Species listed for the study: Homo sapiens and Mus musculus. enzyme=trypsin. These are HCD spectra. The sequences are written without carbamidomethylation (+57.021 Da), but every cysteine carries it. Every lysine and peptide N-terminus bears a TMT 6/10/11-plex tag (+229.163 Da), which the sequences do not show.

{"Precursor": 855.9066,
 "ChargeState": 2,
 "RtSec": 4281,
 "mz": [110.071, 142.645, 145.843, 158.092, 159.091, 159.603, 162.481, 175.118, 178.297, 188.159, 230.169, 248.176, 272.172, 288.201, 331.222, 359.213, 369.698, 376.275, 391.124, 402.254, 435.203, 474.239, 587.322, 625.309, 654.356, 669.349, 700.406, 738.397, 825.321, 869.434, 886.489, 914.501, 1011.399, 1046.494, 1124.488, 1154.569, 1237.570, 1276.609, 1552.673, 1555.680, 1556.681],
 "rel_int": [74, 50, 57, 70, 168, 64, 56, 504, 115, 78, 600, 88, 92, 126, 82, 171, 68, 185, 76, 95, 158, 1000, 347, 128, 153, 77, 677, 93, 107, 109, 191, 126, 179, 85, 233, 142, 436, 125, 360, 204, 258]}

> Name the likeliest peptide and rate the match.
EDILWCTEMER
Estimated confidence: 99%

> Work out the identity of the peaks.
158.092 y1-NH3; 159.091 imm. W; 175.118 y1; 230.169 tag ion; 331.222 a1; 359.213 b1; 435.203 y3; 474.239 b2; 587.322 b3; 700.406 b4; 825.321 y6; 886.489 b5; 1011.399 y7; 1124.488 y8; 1237.570 y9; 1276.609 b8

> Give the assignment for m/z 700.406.
At m/z 700.406 the ion is b4, which denotes the first 4 residues (EDIL), charge 1+.

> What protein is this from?
DNA (cytosine-5)-methyltransferase 3A (DNMT3A, Q9Y6K1, Homo sapiens), residues 856 to 866 (shared; other genes: 1).